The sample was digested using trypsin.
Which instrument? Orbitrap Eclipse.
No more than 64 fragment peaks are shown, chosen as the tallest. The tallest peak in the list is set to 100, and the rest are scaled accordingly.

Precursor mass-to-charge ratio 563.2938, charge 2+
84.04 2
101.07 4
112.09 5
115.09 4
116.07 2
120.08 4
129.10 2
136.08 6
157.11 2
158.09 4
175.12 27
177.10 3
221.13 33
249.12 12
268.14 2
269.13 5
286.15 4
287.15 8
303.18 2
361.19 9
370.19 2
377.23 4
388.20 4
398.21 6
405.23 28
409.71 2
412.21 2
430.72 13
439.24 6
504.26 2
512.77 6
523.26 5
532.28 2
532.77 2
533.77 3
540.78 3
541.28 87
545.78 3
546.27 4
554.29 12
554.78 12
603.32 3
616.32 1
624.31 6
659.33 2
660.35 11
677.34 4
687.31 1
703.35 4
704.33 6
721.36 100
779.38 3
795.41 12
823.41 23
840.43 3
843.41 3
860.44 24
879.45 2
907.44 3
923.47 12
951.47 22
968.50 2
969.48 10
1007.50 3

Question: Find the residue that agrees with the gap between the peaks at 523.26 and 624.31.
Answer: Here the gap is 101.05, a match for threonine (T) with its residue mass of 101.05.

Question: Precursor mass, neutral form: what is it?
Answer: First m/z − 1.00728, then × 2: 1124.573 Da.

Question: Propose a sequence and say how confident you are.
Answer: TFRPTGYQR
Posterior probability: 0.99
Alternatives: none

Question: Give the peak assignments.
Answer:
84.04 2 imm(Q-NH3)
101.07 4 imm(Q)
112.09 5 imm(R-NH3)
115.09 4 ?
116.07 2 ?
120.08 4 imm(F)
129.10 2 ?
136.08 6 imm(Y)
157.11 2 y1-H2O
158.09 4 y1-NH3
175.12 27 y1
177.10 3 ?
221.13 33 a2
249.12 12 b2
268.14 2 ?
269.13 5 ?
286.15 4 y2-NH3
287.15 8 ?
303.18 2 y2
361.19 9 y6++
370.19 2 ?
377.23 4 a3
388.20 4 b3-NH3
398.21 6 ?
405.23 28 b3
409.71 2 ?
412.21 2 b7++
430.72 13 y7-NH3++
439.24 6 y7++
504.26 2 y8-NH3++
512.77 6 y8++
523.26 5 y4
532.28 2 ?
532.77 2 ?
533.77 3 ?
540.78 3 ?
541.28 87 ?
545.78 3 ?
546.27 4 ?
554.29 12 p-H2O++
554.78 12 p-NH3++
603.32 3 b5
616.32 1 ?
624.31 6 y5
659.33 2 ?
660.35 11 b6
677.34 4 ?
687.31 1 ?
703.35 4 y6-H2O
704.33 6 y6-NH3
721.36 100 y6
779.38 3 ?
795.41 12 a7
823.41 23 b7
840.43 3 ?
843.41 3 ?
860.44 24 y7-NH3
879.45 2 ?
907.44 3 ?
923.47 12 a8
951.47 22 b8
968.50 2 ?
969.48 10 ?
1007.50 3 y8-NH3